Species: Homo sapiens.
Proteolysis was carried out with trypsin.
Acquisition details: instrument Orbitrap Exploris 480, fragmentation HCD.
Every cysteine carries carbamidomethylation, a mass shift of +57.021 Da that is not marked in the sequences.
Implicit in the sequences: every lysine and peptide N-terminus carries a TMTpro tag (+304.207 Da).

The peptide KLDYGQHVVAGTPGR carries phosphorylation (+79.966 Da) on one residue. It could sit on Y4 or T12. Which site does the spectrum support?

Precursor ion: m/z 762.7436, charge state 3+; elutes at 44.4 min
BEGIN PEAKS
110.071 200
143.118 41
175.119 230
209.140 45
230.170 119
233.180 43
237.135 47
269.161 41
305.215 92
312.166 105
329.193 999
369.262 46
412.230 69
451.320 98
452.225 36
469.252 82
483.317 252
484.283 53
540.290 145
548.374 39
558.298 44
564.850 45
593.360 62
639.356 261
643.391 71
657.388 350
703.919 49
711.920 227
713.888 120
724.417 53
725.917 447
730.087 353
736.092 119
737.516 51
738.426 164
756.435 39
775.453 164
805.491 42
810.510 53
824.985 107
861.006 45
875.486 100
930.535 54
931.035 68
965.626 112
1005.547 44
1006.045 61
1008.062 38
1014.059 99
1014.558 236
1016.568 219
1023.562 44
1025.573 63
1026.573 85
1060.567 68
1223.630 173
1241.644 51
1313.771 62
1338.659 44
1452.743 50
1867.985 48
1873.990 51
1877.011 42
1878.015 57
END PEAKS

The modification is located at T12, i.e. KLDYGQHVVAGT[Phospho]PGR. It is T12, and not Y4, that fits b6++ at 657.388, b7++ at 725.917 and b8++ at 775.453.

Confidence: 0.99
Annotated peaks:
y3	329.193
b7++	725.917
p-H3PO4+++	730.087
b6++	657.388
y7-H3PO4	639.356
b3++	483.317
y1	175.119
Imm-H	110.071
y12-H3PO4	1223.630
b8++	775.453
y8-H3PO4	738.426
y6-H3PO4	540.290
b3	965.626
b9++	824.985
y3-NH3	312.166
y9-H3PO4	875.486
intact tag	305.215
y5-H3PO4	469.252
y4-H3PO4	412.230
b12-H3PO4++ 13C	931.035
y11-H3PO4	1060.567
b6	1313.771
b5++	593.360
b12-H3PO4++	930.535
b1	737.516
internal HV	237.135
b1++	369.262
internal HV-CO	209.140
b4++	564.850
y13-H3PO4	1338.659